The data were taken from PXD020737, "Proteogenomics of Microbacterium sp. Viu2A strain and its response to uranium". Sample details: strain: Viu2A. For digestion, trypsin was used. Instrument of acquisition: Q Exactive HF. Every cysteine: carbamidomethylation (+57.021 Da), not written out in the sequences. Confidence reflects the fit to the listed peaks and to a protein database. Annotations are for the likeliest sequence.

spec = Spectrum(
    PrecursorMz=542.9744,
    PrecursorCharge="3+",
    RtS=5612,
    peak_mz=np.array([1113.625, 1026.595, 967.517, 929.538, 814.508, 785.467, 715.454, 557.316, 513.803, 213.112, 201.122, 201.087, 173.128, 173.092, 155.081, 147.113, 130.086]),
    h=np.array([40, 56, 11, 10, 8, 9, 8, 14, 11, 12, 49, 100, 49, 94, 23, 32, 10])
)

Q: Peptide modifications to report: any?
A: Modifications to report: none.

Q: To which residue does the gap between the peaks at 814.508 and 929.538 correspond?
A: A difference of 115.030 is observed; it matches aspartate (D), residue mass 115.027.

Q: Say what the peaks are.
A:
147.113,y1 +K
715.454,y6
814.508,y7 +V
929.538,y8 +D
1026.595,y9 +P
513.803,y9^2
1113.625,y10 +S
557.316,y10^2
201.087,b2 +AE
130.086,y1-NH3
173.092,a2
173.128,int. LS-CO
201.122,int. LS

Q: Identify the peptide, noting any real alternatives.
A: AELSISPDVIRDALK
Assignment confidence: confident, 99%

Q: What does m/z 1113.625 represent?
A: The peak at m/z 1113.625 is y10: the last 10 residues (SPDVIRDALK), charge 1+.

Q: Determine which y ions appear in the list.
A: y1, y6, y7, y8, y9 and y10.

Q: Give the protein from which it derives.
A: F0F1 ATP synthase subunit alpha (atpA, A0ACD4B1R8, Microbacterium maritypicum), residues 2 to 16.

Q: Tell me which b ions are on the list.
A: b2.